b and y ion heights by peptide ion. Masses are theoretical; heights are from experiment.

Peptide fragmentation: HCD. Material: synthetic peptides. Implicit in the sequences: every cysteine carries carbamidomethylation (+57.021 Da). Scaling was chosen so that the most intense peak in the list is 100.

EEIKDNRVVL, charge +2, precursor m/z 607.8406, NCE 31
132.102 7 y1
231.170 11 y2
259.092 75 b2
422.256 20 y7²⁺
443.225 16 b7²⁺
478.798 32 y8²⁺
492.759 8 b8²⁺
542.293 26 b9²⁺
543.319 8 y9²⁺
600.383 58 y5
615.298 9 b5
715.410 100 y6
843.505 97 y7
956.589 39 y8

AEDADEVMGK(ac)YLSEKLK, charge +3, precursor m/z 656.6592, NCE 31
147.113 18 y1
201.087 66 b2
260.197 15 y2
316.114 38 b3
388.292 10 y3
517.334 6 y4
554.324 18 y9²⁺
604.366 35 y5
619.844 35 y10²⁺
669.378 30 y11²⁺
717.451 25 y6
733.900 23 y12²⁺
791.413 46 y13²⁺
826.932 34 y14²⁺
880.514 46 y7
884.445 100 y15²⁺
948.967 17 y16²⁺
1050.619 12 y8
1107.641 69 y9
1238.681 66 y10
1337.750 13 y11

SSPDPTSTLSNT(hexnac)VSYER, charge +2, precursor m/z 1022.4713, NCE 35
175.071 26 b2
175.119 60 y1
272.124 7 b3
304.162 19 y2
467.225 29 y3
484.204 12 b5
554.257 100 y4
585.251 8 b6
653.325 50 y5
773.331 3 b8
886.415 3 b9
957.452 9 y6
1071.495 21 y7
1158.527 73 y8
1271.611 37 y9
1372.659 31 y10
1459.691 34 y11
1560.739 12 y12
1657.792 36 y13

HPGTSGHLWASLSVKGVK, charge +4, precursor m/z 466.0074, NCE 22
235.119 11 b2
337.654 22 b7²⁺
537.819 33 y10²⁺
542.970 22 y16³⁺
575.321 100 y17³⁺
594.361 22 y11²⁺
617.398 11 y6

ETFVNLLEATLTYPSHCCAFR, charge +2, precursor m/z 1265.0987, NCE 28
175.119 15 y1
378.166 10 b3
477.234 4 b4
591.277 4 b5
704.361 19 b6
713.286 9 y5
817.445 16 b7
946.488 12 b8
1017.525 13 b9
1026.985 5 y17²⁺
1034.429 100 y8
1118.573 5 b10
1197.493 42 y9
1298.541 38 y10
1411.625 14 y11
1512.672 14 y12
1583.709 10 y13
1712.752 4 y14

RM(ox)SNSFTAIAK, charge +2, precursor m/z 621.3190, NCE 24
147.113 43 y1
218.150 77 y2
331.234 14 y3
402.271 11 y4
420.687 10 b7²⁺
456.206 30 b8²⁺
512.748 14 b9²⁺
548.266 13 b10²⁺
840.367 14 b7
911.404 89 b8
1024.488 100 b9
1095.525 59 b10

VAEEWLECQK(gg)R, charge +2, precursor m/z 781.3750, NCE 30
171.113 29 b2
175.119 12 y1
300.155 21 b3
417.257 9 y2
429.198 22 b4
474.240 4 y6²⁺
545.315 11 y3
567.280 12 y7²⁺
615.277 12 b5
631.801 5 y8²⁺
696.322 5 y9²⁺
705.346 49 y4
728.361 7 b6
731.841 6 y10²⁺
834.389 100 y5
857.404 2 b7
947.473 89 y6
1133.552 57 y7
1262.595 19 y8
1391.637 10 y9
1462.674 3 y10

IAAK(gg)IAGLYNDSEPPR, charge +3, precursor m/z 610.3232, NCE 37
175.119 22 y1
185.128 20 b2
256.166 3 b3
272.172 10 y2
369.224 100 y3
370.227 13 b7²⁺
498.303 10 b4
585.299 49 y5
611.388 5 b5
682.425 2 b6
700.326 29 y6
739.446 11 b7
814.369 37 y7
852.530 7 b8
977.432 15 y8
1090.516 2 y9
1147.538 10 y10
1218.575 12 y11
1331.659 6 y12

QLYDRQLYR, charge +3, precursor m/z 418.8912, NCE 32
175.119 28 y1
338.182 16 y2
368.217 38 y5²⁺
425.730 40 y6²⁺
451.266 11 y3
507.262 100 y7²⁺
540.777 1 b8²⁺
563.804 16 y8²⁺
579.325 12 y4
676.341 10 b5

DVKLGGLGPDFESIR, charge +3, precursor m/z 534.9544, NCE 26
175.119 5 y1
215.103 8 b2
288.203 3 y2
326.177 5 y5²⁺
342.208 2 b7²⁺
343.198 2 b3
370.719 2 b8²⁺
375.235 24 y3
432.217 100 y7²⁺
456.282 4 b4
460.727 42 y8²⁺
476.759 1 b10²⁺
504.278 33 y4
513.303 3 b5
517.269 2 y9²⁺
570.325 15 b6
630.833 1 y12²⁺
651.346 35 y5
683.409 15 b7
694.880 30 y13²⁺
740.430 23 b8
766.373 31 y6
863.426 20 y7
920.447 10 y8
952.510 9 b10

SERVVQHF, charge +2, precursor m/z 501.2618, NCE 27
166.086 5 y1
217.082 2 b2
303.145 37 y2
350.193 5 b6²⁺
373.183 3 b3
393.224 6 y6²⁺
418.722 78 b7²⁺
431.204 4 y3
472.251 3 b4
530.272 2 y4
571.320 15 b5
629.341 3 y5
699.378 100 b6
836.437 10 b7